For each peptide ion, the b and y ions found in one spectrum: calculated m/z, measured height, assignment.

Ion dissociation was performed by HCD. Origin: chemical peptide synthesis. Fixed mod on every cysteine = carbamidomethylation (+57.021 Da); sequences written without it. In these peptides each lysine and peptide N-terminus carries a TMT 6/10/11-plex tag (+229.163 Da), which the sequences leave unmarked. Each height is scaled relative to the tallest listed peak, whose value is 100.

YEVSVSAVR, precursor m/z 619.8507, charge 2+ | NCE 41
175.119 | 100 (y1)
708.377 | 49 (b4)
522.276 | 43 (b2)
621.345 | 29 (b3)
894.477 | 22 (b6)
717.425 | 21 (y7)
393.234 | 18 (b1)
807.445 | 15 (b5)
846.468 | 13 (y8)
432.257 | 9 (y4)
618.357 | 9 (y6)
965.514 | 8 (b7)
274.187 | 6 (y2)
345.224 | 5 (y3)
531.325 | 4 (y5)

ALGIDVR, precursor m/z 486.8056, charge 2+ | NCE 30
274.187 | 100 (y2)
699.424 | 81 (b5)
175.119 | 9 (y1)
301.207 | 5 (b1)
471.313 | 4 (b3)
584.397 | 4 (b4)
414.291 | 3 (b2)
798.492 | 2 (b6)
672.404 | 1 (y6)

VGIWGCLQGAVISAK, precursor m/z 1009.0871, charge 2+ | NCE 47
386.260 | 100 (b2)
499.344 | 47 (b3)
329.239 | 42 (b1)
376.276 | 24 (y1)
534.345 | 20 (y3)
447.313 | 13 (y2)
902.476 | 13 (b6)
685.423 | 12 (b4)
742.445 | 12 (b5)
647.429 | 10 (y4)
746.497 | 4 (y5)
1015.560 | 3 (b7)
1143.618 | 3 (b8)
1200.640 | 3 (b9)
1271.677 | 2 (b10)

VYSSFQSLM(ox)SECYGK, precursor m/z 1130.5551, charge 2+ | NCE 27
329.239 | 100 (b1)
941.493 | 72 (b6)
492.302 | 66 (b2)
433.297 | 61 (y2)
756.391 | 57 (y4)
972.466 | 52 (y6)
579.334 | 45 (b3)
813.434 | 43 (b5)
1119.501 | 40 (y7)
1028.525 | 38 (b7)
666.366 | 37 (b4)
596.361 | 35 (y3)
1319.617 | 32 (y9)
376.276 | 30 (y1)
885.434 | 25 (y5)
1232.585 | 14 (y8)
1447.676 | 14 (y10)
1288.645 | 12 (b9)
966.439 | 10 (y14^2+)
1768.808 | 9 (y13)
1931.872 | 8 (y14)
1375.677 | 7 (b10)
1504.719 | 7 (b11)
1594.744 | 6 (y11)

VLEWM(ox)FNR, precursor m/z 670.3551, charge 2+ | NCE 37
571.365 | 100 (b3)
329.239 | 68 (b1)
757.445 | 53 (b4)
175.119 | 47 (y1)
442.323 | 40 (b2)
436.230 | 13 (y3)
904.480 | 10 (b5)
289.162 | 8 (y2)
769.345 | 7 (y5)
1011.472 | 7 (y7)
1051.548 | 3 (b6)
1165.591 | 3 (b7)
898.388 | 2 (y6)
583.266 | 1 (y4)

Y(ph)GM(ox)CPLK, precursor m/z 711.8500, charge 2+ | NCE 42
586.413 | 100 (y3)
376.276 | 79 (y1)
473.200 | 29 (b1)
746.443 | 22 (y4)
530.221 | 21 (b2)
489.360 | 10 (y2)
677.257 | 3 (b3)
837.287 | 2 (b4)
1047.424 | 2 (b6)